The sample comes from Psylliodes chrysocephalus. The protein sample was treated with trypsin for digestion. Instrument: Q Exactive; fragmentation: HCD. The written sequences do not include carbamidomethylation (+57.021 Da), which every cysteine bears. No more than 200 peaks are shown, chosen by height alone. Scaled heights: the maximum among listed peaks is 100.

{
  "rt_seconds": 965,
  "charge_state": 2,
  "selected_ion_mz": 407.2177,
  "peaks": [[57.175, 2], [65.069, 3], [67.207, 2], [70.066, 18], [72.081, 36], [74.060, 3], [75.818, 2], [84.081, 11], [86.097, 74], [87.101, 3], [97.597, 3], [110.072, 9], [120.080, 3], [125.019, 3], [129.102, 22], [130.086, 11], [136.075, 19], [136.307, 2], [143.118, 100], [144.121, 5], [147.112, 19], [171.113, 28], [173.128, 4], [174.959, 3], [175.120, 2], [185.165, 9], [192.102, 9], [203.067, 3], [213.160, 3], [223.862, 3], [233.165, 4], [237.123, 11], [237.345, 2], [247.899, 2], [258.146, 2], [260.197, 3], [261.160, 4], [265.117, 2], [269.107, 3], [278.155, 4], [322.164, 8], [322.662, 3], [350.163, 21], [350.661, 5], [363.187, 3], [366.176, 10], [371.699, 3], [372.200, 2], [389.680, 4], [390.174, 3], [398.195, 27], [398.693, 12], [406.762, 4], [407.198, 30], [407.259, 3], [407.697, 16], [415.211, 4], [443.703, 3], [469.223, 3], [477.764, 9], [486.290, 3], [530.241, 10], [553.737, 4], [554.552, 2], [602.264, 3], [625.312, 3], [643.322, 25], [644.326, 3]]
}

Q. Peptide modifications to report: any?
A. The answer is no.

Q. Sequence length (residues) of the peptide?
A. The peptide has 7 residues.

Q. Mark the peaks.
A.
mz,ion
147.112,y1
278.155,y2
415.211,y3
530.241,y4
643.322,y5
322.164,y5^2
371.699,y6^2
171.113,b2
129.102,y1-H2O
130.086,y1-NH3
625.312,y5-H2O
363.187,y6-NH3^2
143.118,a2
185.165,int VL-CO
213.160,int VL
269.107,int HM
366.176,int LDH
72.081,imm V
84.081,imm K-NH3
86.097,imm L/I
110.072,imm H
87.101,imm L/I M+1
144.121,a2 M+1
372.200,y6^2 M+1
644.326,y5 M+1

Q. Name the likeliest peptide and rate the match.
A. {"AVLDHMK": "99%"}